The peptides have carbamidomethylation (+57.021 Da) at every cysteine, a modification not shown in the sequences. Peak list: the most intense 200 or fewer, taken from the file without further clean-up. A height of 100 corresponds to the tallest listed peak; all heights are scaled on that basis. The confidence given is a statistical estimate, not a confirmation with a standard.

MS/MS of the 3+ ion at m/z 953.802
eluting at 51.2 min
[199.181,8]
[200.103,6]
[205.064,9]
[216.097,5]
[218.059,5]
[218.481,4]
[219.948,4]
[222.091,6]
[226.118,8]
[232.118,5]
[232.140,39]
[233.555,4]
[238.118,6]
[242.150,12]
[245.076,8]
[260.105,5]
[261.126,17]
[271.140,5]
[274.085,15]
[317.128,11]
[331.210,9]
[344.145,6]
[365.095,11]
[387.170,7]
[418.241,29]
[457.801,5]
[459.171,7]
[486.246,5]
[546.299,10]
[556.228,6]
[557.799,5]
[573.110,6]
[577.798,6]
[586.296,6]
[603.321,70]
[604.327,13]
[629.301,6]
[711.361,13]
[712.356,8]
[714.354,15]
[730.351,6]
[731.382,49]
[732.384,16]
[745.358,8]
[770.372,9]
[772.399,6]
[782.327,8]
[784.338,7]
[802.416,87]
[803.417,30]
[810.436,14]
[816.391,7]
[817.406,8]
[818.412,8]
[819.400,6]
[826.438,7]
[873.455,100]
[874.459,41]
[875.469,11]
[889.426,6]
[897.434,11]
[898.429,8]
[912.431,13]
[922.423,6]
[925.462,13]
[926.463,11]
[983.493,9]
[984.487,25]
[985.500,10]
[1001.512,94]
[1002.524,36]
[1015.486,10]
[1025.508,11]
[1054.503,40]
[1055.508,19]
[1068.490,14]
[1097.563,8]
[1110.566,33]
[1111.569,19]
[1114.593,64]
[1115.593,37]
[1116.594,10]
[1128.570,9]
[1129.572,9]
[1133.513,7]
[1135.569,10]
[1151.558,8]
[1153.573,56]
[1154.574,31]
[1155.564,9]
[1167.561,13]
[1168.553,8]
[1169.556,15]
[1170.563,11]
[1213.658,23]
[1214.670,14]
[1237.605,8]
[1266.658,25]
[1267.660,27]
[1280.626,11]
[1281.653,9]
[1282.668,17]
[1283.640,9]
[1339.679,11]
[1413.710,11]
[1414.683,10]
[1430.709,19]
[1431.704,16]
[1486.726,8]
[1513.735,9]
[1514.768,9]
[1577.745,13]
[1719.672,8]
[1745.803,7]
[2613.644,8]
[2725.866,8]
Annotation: nothing assigned
Peptide: unidentified

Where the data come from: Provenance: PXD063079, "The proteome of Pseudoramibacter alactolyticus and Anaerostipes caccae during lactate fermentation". Species in the dataset: Anaerostipes caccae and Pseudoramibacter alactolyticus. The proteins underwent trypsin digestion. Note that the data were acquired on Q Exactive with HCD fragmentation.